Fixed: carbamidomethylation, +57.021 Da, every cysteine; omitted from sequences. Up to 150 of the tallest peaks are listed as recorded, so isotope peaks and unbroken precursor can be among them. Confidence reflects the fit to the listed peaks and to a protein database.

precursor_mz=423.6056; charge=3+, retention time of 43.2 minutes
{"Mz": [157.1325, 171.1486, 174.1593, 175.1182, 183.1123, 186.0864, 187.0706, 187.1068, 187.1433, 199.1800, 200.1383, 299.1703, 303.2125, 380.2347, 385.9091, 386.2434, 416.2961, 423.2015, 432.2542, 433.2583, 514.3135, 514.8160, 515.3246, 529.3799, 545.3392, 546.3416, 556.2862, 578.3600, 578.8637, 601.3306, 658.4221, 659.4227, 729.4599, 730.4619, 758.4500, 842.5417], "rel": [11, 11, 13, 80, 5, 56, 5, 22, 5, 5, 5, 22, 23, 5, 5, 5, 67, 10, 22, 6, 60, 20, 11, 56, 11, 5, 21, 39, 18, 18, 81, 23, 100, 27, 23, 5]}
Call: LKANIAEILKR
Confidence in the match: 99%
Elemental formula: C57H105N17O15; Calculated monoisotopic mass: 1267.7976 Da; Precursor mass error: -2.1 ppm; Measured neutral mass: 1267.795 Da
Annotated peaks:
175.1182  y(1)
186.0864  AN internal
200.1383  y(3)-NH3^2
299.1703  ANI internal
303.2125  y(2)
385.9091  y(10)^3
386.2434  y(10)^3 M+1
416.2961  y(3)
514.3135  y(9)^2
514.8160  y(9)^2 M+1
529.3799  y(4)
578.3600  y(10)^2
578.8637  y(10)^2 M+1
658.4221  y(5)
659.4227  y(5) M+1
729.4599  y(6)
730.4619  y(6) M+1
842.5417  y(7)

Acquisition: Paleoproteomic study of ancient dental calculus from 40 individuals at archaeological sites across the interior Tibetan Plateau, spanning the late Neolithic to the Imperial period, to trace the onset of dairy consumption. Individuals were grouped by whether they came from arable or non-arable (high-altitude steppe) regions. Extraction blanks and ancient sheep bone positive controls were processed with each of five extraction batches. The sample: extract: SP3 protein extraction, tryptic peptides. Peptides were produced with trypsin as the protease. Acquisition instrument: Q Exactive.